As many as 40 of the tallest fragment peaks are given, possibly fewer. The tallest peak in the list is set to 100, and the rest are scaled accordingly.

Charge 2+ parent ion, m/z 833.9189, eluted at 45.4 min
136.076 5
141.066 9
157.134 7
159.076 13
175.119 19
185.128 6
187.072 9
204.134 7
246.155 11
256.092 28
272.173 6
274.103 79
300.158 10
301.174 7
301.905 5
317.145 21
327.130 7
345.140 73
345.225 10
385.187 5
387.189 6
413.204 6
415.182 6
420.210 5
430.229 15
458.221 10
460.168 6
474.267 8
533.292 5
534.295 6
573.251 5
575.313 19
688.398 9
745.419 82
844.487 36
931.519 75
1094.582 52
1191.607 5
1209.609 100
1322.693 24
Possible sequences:
1. ASDAIDYSVGLTEVAR, 0.99
Mods: none
Chemical formula: C71H115N19O27
Error: +1.4 ppm
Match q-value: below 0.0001
Ions assigned:
136.076 5 imm. Y
141.066 9 b2-18
157.134 7 int. AI-28
159.076 13 b2
175.119 19 y1
185.128 6 int. AI
187.072 9 int. DA
204.134 7 ?
246.155 11 y2
256.092 28 b3-18
272.173 6 ?
274.103 79 b3
300.158 10 ?
301.174 7 ?
301.905 5 ?
317.145 21 a4
327.130 7 b4-18
345.140 73 b4
345.225 10 y3
385.187 5 ?
387.189 6 int. SDAI
413.204 6 ?
415.182 6 int. DAID
420.210 5 ?
430.229 15 a5
458.221 10 b5
460.168 6 ?
474.267 8 y4
533.292 5 ?
534.295 6 ?
573.251 5 b6
575.313 19 y5
688.398 9 y6
745.419 82 y7
844.487 36 y8
931.519 75 y9
1094.582 52 y10
1191.607 5 y11-18
1209.609 100 y11
1322.693 24 y12

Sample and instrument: The enzyme used for digestion was trypsin. Peptides were fragmented with HCD and the spectra were recorded on Q Exactive.